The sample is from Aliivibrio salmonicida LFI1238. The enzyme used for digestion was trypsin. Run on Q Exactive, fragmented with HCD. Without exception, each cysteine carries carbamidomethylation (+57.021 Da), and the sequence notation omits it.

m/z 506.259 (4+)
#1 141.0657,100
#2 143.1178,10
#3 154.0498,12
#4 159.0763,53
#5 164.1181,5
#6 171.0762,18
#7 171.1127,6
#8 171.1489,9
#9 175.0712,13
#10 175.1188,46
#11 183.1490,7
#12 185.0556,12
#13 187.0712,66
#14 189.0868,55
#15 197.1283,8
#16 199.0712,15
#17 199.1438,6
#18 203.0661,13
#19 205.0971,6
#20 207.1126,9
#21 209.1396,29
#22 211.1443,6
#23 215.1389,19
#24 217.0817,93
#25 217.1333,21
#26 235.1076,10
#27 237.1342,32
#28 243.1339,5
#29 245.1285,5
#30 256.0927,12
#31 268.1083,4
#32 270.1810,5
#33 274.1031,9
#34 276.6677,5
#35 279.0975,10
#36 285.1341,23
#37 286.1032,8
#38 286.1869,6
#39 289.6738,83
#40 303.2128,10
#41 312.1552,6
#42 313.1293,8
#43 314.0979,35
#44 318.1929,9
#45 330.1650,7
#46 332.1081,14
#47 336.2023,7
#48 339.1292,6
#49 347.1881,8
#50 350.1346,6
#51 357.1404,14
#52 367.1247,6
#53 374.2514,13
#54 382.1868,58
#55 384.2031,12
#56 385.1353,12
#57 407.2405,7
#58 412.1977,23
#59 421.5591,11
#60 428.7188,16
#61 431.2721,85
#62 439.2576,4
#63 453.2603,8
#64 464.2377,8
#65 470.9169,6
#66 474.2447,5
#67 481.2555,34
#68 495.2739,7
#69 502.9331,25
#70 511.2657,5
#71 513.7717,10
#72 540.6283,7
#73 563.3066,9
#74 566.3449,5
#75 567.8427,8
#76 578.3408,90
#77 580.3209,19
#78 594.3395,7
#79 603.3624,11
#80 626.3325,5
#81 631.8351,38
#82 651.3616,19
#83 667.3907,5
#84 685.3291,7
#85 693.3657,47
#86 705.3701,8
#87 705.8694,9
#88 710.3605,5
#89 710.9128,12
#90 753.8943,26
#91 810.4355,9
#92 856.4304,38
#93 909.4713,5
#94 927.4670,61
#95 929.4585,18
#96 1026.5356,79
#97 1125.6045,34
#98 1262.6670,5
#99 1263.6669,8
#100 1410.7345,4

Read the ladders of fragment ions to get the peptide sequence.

From precursor m/z 506.259 and charge 4+, the neutral mass comes to 2021.007 Da.

Stepping through the y ions from the C-terminus, beginning from water plus a proton (19.018):
y1 175.1188: +156.1010 = R
y2 303.2128: +128.0940 = K
y3 374.2514: +71.0386 = A
y4 431.2721: +57.0207 = G
y5 578.3408: +147.0687 = F
y6 693.3657: +115.0249 = D
y7 856.4304: +163.0647 = Y
y8 927.4670: +71.0366 = A
y9 1026.5356: +99.0686 = V
y10 1125.6045: +99.0689 = V
y11 1262.6670: +137.0625 = H
The last y ion falls 759.35 short of MH+, which corresponds to a gap (residues unknown)

The b ladder begins at 1.007 (a proton) and is read from the N-terminus:
b(n) 187.0712: +186.0639 = a gap (could be W, or A + D, or E + G, in either order)
b(n) 274.1031: +87.0319 = S

b 274.1031 plus y 1262.6670 differs from the neutral mass plus two protons by 486.25 = a gap (residues unknown)

Result: <gap 186.0639>S<gap 486.25>HVVAYDFGAKR, incomplete where a mass is shown.

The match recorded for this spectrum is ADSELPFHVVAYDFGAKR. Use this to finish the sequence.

Gap 186.0639 -> AD (186.064)
Gap 486.25 -> ELPF (486.248)
The whole peptide comes to 2021.001 Da, against 2021.007 measured.

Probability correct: 99%
Marked peaks:
143.1178,int VA-CO
159.0763,a2
171.1127,int VA
171.1489,int VV-CO
175.0712,int DS-CO
175.1188,y1
183.1490,int LP-CO
185.0556,int DS-H2O
187.0712,b2
189.0868,int SE-CO
199.0712,int SE-H2O
199.1438,int VV
203.0661,int DS
205.0971,int FG
207.1126,int AY-CO
209.1396,int HV-CO
211.1443,int LP
215.1389,int EL-CO
217.0817,int SE
217.1333,int PF-CO
235.1076,int AY
237.1342,int HV
243.1339,int EL
245.1285,int PF
256.0927,b3-H2O
270.1810,int VVA
274.1031,b3
279.0975,int YD
285.1341,int FH
286.1869,y2-NH3
289.6738,y5(2+)
303.2128,y2
312.1552,int SEL-H2O
314.0979,int DSE-H2O
330.1650,int SEL
332.1081,int DSE
336.2023,int HVV
347.1881,y6(2+)
350.1346,int AYD
374.2514,y3
382.1868,int PFH
384.2031,int FHV
385.1353,b4-H2O
407.2405,int HVVA
421.5591,y11(3+)
428.7188,y7(2+)
431.2721,y4
464.2377,y8(2+)
481.2555,int PFHV
495.2739,int LPFH
502.9331,y13(3+)
513.7717,y9(2+)
540.6283,y14(3+)
563.3066,y10(2+)
578.3408,y5
580.3209,int PFHVV
631.8351,y11(2+)
651.3616,int PFHVVA
693.3657,y6
705.3701,y12(2+)
705.8694,y12(2+) 13C
753.8943,y13(2+)
810.4355,y14(2+)
856.4304,y7
927.4670,y8
1026.5356,y9
1125.6045,y10
1262.6670,y11
1263.6669,y11 13C